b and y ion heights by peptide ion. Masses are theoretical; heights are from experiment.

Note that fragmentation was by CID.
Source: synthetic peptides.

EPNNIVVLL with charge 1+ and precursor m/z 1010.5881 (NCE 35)
455.188	1	b4
568.273	14	b5
667.341	27	b6
766.409	62	b7
879.493	100	b8

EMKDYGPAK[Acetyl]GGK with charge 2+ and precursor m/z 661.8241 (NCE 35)
204.134	2	y2
261.090	25	b2
300.179	2	y6++
328.690	2	y7++
362.652	2	b6++
389.185	7	b3
410.222	2	y8++
431.261	17	y4
446.697	2	b8++
467.735	15	y9++
502.298	7	y5
504.212	23	b4
531.750	73	b9++
560.261	3	b10++
588.771	7	b11++
597.303	95	y11++
599.351	35	y6
656.373	59	y7
724.297	7	b6
819.436	100	y8
821.350	5	b7
892.387	5	b8
934.463	80	y9
1062.492	23	b9
1119.514	2	b10
1176.535	13	b11
1193.598	2	y11

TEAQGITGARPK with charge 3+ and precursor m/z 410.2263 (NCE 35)
231.098	14	b2
302.135	1	b3
315.190	6	y6++
400.267	5	y3
464.272	7	y9++
487.215	1	b5
499.791	100	y10++
528.325	3	y5
564.312	9	y11++
629.373	4	y6

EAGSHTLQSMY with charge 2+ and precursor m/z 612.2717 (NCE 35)
182.081	18	y1
201.087	3	b2
313.122	17	y2
400.154	17	y3
412.698	4	b8++
440.205	9	y7++
456.215	23	b9++
482.199	3	b5
483.721	43	y8++
512.232	76	y9++
521.735	100	b10++
528.212	10	y4
547.750	4	y10++
583.247	3	b6
641.296	2	y5
696.331	12	b7
742.344	3	y6
824.390	50	b8
879.403	2	y7
911.422	25	b9
1023.456	4	y9
1042.462	61	b10

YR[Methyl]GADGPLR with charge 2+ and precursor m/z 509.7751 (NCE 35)
175.119	3	y1
317.651	3	b6++
334.187	2	b2
366.177	1	b7++
442.277	100	y4
462.246	1	b4
577.273	92	b5
634.294	2	b6
685.363	7	y7
844.431	5	b8

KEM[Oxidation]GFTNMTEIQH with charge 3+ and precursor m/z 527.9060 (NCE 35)
156.077	12	y1
231.604	5	b4++
284.135	8	y2
305.139	2	b5++
314.158	20	y5++
355.663	10	b6++
379.679	18	y6++
397.219	38	y3
405.180	5	b3
412.684	18	b7++
436.700	18	y7++
462.202	15	b4
478.204	60	b8++
487.224	15	y8++
589.269	5	y10++
593.249	27	b10++
609.270	20	b5
627.310	100	y5
649.791	10	b11++
662.787	22	y11++
710.318	18	b6
713.821	15	b12++
727.308	18	y12++
758.350	12	y6
824.361	25	b7
872.393	2	y7
955.401	12	b8

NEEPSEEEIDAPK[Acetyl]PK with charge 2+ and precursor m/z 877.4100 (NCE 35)
373.135	21	b3
414.271	2	y3
470.188	2	b4
511.324	28	y4
582.361	28	y5
642.820	1	y11++
686.263	4	b6
691.346	51	y12++
697.388	28	y6
755.867	24	y13++
804.357	2	b14++
810.472	10	y7
815.305	8	b7
820.388	2	y14++
939.515	12	y8
944.348	6	b8
1057.432	11	b9
1068.557	18	y9
1172.459	17	b10
1197.600	6	y10
1243.496	16	b11
1284.632	4	y11
1340.549	1	b12
1381.685	100	y12
1510.727	15	y13

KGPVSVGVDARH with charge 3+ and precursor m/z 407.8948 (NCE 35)
156.077	17	y1
186.124	3	b2
192.111	24	y3++
235.142	2	b5++
249.625	21	y4++
283.176	2	b3
284.676	3	b6++
299.159	20	y5++
312.178	7	y2
313.187	11	b7++
327.670	57	y6++
362.721	4	b8++
377.204	31	y7++
382.245	12	b4
383.215	30	y3
420.235	2	b9++
420.720	7	y8++
455.753	2	b10++
469.277	15	b5
470.254	5	y9++
498.242	88	y4
518.780	26	y10++
533.804	49	b11++
547.291	100	y11++
568.345	16	b6
597.310	9	y5
625.367	44	b7
654.332	27	y6
724.435	6	b8
753.400	1	y7
839.462	9	b9
840.432	9	y8
939.501	2	y9

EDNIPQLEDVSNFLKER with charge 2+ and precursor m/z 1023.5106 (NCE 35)
359.120	3	b3
432.257	2	y3
472.204	2	b4
545.341	2	y4
675.357	1	y11++
692.409	2	y5
787.912	100	y13++
806.452	3	y6
810.399	2	b7
844.454	6	y14++
893.484	11	y7
901.476	28	y15++
939.442	3	b8
958.989	6	y16++
992.552	19	y8
1054.469	2	b9
1107.579	10	y9
1153.537	2	b10
1236.622	12	y10
1349.706	7	y11
1477.765	1	y12
1574.817	37	y13

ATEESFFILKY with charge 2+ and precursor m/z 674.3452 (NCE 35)
310.176	46	y2
423.260	24	y3
431.177	6	b4
518.209	8	b5
536.344	16	y4
583.808	38	b10++
588.303	8	y9++
638.827	2	y10++
665.278	39	b6
683.413	9	y5
812.346	16	b7
830.481	8	y6
917.513	13	y7
925.430	33	b8
1038.514	100	b9
1046.556	10	y8
1166.609	36	b10
1175.598	10	y9

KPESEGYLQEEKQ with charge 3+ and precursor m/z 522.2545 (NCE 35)
226.155	1	b2
275.171	4	y2
331.161	9	y5++
355.198	1	b3
387.703	15	y6++
396.182	5	b7++
404.214	11	y3
442.230	2	b4
452.724	34	b8++
469.235	2	y7++
497.746	5	y8++
516.753	5	b9++
533.257	21	y4
571.272	2	b5
581.275	17	b10++
605.783	1	y10++
628.294	5	b6
645.796	11	b11++
661.315	26	y5
670.304	2	y11++
709.844	100	b12++
718.831	9	y12++
774.399	8	y6
791.357	24	b7
904.441	11	b8
1032.500	1	b9
1290.585	2	b11

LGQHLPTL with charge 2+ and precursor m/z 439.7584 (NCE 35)
132.102	10	y1
171.113	8	b2
233.150	19	y2
299.171	2	b3
323.687	7	b6++
330.202	73	y3
354.706	3	y6++
374.211	100	b7++
383.216	13	y7++
549.314	82	b5
580.345	4	y5
646.367	21	b6
708.404	6	y6
747.415	62	b7
765.425	19	y7